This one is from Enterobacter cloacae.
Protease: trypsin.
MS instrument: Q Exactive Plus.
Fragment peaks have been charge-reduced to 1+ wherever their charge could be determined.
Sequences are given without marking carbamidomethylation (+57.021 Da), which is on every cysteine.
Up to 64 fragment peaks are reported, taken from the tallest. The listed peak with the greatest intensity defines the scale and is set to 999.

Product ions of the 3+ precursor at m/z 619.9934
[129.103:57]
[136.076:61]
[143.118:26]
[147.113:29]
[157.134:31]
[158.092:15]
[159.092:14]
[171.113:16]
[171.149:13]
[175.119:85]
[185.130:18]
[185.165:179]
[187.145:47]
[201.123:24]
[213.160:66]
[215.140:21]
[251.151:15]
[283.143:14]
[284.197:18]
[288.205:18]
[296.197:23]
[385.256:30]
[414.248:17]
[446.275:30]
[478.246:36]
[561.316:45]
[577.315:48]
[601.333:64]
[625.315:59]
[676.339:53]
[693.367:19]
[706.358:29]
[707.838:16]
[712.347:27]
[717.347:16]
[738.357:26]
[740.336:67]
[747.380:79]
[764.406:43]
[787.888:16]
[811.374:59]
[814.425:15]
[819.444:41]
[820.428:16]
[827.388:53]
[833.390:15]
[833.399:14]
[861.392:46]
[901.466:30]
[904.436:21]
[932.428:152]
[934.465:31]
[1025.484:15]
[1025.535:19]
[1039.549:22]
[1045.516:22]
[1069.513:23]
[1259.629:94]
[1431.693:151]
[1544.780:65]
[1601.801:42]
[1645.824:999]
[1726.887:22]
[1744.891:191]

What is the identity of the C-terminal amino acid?
Arginine, symbol R.

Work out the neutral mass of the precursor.
Using (m/z − 1.00728) × 3, the mass is 1856.958 Da.

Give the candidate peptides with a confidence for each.
IVTLPREDDLEMAISR
Conf.: 0.95
Alternative assignments: -

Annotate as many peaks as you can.
175.119: y1, 446.275: y4, 577.315: y5, 706.358: y6, 819.444: y7, 934.465: y8, 1431.693: y12, 1544.780: y13, 1645.824: y14, 1744.891: y15, 213.160: b2, 1039.549: b9, 158.092: y1-NH3, 707.838: y12-NH3(2+), 1726.887: y15-H2O, 296.197: b3-H2O, 185.165: a2, 157.134: AI-CO internal, 185.130: AI internal, 187.145: TL-CO internal, 201.123: VT internal, 215.140: TL internal
Probably co-isolated: GLIVSEPNFHAGGGIFSR (3+), giving 171.113: b2, 284.197: b3, 693.367: y7, 764.406: y8, 901.466: y9, 1259.629: y12